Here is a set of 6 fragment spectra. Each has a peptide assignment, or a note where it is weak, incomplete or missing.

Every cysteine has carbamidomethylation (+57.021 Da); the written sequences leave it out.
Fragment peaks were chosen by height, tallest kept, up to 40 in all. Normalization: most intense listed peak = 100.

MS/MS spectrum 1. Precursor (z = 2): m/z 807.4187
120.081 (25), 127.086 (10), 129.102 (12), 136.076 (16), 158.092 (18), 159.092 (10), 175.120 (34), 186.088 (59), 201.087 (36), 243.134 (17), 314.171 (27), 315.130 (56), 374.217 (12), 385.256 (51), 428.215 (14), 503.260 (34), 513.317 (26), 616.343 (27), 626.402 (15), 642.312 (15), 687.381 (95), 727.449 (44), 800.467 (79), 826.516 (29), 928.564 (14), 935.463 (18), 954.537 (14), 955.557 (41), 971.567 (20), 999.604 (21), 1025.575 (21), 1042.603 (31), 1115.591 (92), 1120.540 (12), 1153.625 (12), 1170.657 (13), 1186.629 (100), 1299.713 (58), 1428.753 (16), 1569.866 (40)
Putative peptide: NAELACEVTLQPLR
Confidence in the match: very high
Labelled peaks:
mz,ion
158.092,a(2)
175.120,y(1)
186.088,b(2)
201.087,internal AE
243.134,internal EL
314.171,internal AEL
315.130,b(3)
385.256,y(3)
428.215,b(4)
513.317,y(4)
626.402,y(5)
727.449,y(6)
826.516,y(7)
955.557,y(8)
1115.591,y(9)
1186.629,y(10)
1299.713,y(11)
1428.753,y(12)

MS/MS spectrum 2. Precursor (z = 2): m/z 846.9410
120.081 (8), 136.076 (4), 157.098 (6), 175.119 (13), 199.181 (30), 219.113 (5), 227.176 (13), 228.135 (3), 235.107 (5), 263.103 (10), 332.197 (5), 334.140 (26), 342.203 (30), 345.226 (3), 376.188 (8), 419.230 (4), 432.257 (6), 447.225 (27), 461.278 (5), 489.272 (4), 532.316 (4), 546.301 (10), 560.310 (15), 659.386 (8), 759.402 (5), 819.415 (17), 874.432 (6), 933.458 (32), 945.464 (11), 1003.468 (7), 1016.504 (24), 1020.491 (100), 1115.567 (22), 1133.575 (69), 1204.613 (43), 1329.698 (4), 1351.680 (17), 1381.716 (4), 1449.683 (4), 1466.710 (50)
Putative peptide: IIDFALSNCLNSGIR
Confidence in the match: moderate
Alternative assignments: IIDFALSNCINSGIR, very low
Labelled peaks under the best match:
mz,ion
120.081,Imm-F
175.119,y(1)
199.181,a(2)
219.113,internal FA
227.176,b(2)
228.135,internal LN
235.107,internal DF-CO
263.103,internal DF
332.197,internal FAL
334.140,internal DFA
342.203,b(3)
345.226,y(3)
376.188,internal IDF
419.230,internal FALS
432.257,y(4)
447.225,internal IDFA
461.278,a(4)
489.272,b(4)
532.316,a(5)
546.301,y(5)
560.310,b(5)
659.386,y(6)
819.415,y(7)
933.458,y(8)
1003.468,y(9)-NH3
1020.491,y(9)
1115.567,y(10)-H2O
1133.575,y(10)
1204.613,y(11)
1351.680,y(12)
1449.683,y(13)-NH3
1466.710,y(13)

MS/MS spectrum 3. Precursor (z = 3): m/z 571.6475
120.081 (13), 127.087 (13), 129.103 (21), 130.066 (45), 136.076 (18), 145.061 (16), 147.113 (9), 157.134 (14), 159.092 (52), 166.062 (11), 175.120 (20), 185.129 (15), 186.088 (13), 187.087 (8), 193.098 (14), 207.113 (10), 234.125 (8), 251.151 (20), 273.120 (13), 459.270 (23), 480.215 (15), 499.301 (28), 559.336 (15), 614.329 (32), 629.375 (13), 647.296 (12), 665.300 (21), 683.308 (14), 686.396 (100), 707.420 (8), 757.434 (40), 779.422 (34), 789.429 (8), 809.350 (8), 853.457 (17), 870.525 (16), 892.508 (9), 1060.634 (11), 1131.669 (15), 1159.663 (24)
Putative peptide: GYHKPIM[+15.9949]LAGGIGNIR
Confidence in the match: high
Labelled peaks:
mz,ion
136.076,Imm-Y
175.120,y(1)
186.088,internal AGG
193.098,a(2)
459.270,y(4)
629.375,y(6)
686.396,y(7)
757.434,y(8)
779.422,b(7)-CH4SO
870.525,y(9)
892.508,b(8)-CH4SO

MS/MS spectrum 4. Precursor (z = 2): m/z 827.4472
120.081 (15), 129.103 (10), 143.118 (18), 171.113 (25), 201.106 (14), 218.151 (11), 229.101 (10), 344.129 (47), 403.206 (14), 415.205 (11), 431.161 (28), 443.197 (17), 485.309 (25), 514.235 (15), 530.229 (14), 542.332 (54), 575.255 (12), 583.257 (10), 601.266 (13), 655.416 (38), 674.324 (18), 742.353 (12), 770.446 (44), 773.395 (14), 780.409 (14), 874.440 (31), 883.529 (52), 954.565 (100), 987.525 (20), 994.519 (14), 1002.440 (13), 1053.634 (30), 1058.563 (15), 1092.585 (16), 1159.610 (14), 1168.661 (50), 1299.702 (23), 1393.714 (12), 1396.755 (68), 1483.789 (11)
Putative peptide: AVSPMDVALDIGPGLAK
Confidence in the match: very high
Labelled peaks:
mz,ion
129.103,y(1)-H2O
143.118,a(2)
171.113,b(2)
201.106,internal PM-CO
218.151,y(2)
229.101,internal PM
344.129,internal PMD
415.205,internal VSPM
431.161,internal SPMD
443.197,internal PMDV
485.309,y(5)
514.235,internal PMDVA
542.332,y(6)
583.257,b(6)-H2O
601.266,b(6)
655.416,y(7)
770.446,y(8)
883.529,y(9)
954.565,y(10)
1053.634,y(11)
1168.661,y(12)
1299.702,y(13)
1396.755,y(14)
1483.789,y(15)

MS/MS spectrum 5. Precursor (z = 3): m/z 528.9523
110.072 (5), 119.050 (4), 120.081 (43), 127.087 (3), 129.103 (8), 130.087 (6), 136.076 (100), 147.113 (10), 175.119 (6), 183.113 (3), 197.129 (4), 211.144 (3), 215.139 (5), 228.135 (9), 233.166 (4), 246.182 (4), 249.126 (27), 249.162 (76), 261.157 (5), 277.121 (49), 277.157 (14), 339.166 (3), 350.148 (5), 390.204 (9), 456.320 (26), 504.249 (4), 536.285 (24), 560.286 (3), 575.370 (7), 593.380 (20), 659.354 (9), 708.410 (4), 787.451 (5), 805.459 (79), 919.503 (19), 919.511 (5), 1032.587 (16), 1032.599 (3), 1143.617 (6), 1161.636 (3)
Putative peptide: YIFELNPDHPLVK
Confidence in the match: very high
Labelled peaks:
mz,ion
110.072,Imm-H
120.081,Imm-F
129.103,y(1)-H2O
130.087,y(1)-NH3
136.076,Imm-Y
147.113,y(1)
211.144,internal PL
228.135,internal LN
246.182,y(2)
249.126,internal FE-CO
249.162,a(2)
277.121,internal FE
277.157,b(2)
350.148,internal PDH
390.204,internal IFE
456.320,y(4)
504.249,internal FELN
560.286,internal PDHPL
593.380,y(5)
659.354,internal PDHPLV
708.410,y(6)
787.451,y(7)-H2O
805.459,y(7)
919.503,y(8)
1032.587,y(9)
1143.617,y(10)-H2O
1161.636,y(10)

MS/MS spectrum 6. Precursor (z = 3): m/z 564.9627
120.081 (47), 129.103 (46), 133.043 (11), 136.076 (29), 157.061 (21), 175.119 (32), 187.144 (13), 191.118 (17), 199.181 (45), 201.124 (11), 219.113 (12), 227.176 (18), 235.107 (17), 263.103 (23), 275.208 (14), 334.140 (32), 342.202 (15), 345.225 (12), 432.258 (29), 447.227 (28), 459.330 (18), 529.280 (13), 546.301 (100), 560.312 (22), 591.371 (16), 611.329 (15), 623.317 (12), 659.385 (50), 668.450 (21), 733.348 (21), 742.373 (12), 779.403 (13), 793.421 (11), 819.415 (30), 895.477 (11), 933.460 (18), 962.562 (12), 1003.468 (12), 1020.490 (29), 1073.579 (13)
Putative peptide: IIDFALSNCLNSGIR
Confidence in the match: moderate
Alternative assignments: IIDFALSNCINSGIR, very low
Labelled peaks under the best match:
mz,ion
120.081,Imm-F
133.043,Imm-C(cam)
175.119,y(1)
191.118,internal FA-CO
199.181,a(2)
201.124,internal LS
219.113,internal FA
227.176,b(2)
235.107,internal DF-CO
263.103,internal DF
334.140,internal DFA
342.202,b(3)
345.225,y(3)
432.258,y(4)
447.227,internal IDFA
546.301,y(5)
560.312,b(5)
659.385,y(6)
819.415,y(7)
933.460,y(8)
1003.468,y(9)-NH3
1020.490,y(9)

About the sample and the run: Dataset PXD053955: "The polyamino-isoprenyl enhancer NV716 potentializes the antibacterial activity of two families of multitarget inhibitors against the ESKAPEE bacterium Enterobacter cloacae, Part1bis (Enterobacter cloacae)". Organism of origin: Enterobacter cloacae. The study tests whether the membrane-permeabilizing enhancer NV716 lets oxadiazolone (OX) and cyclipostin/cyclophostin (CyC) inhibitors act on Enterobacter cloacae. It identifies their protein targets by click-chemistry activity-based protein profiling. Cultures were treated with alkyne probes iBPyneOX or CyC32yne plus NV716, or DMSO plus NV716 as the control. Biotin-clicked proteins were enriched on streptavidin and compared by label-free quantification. Protein cleavage by trypsin. Acquisition was done on Q Exactive Plus. Note that fragments of known charge are reported as if singly charged.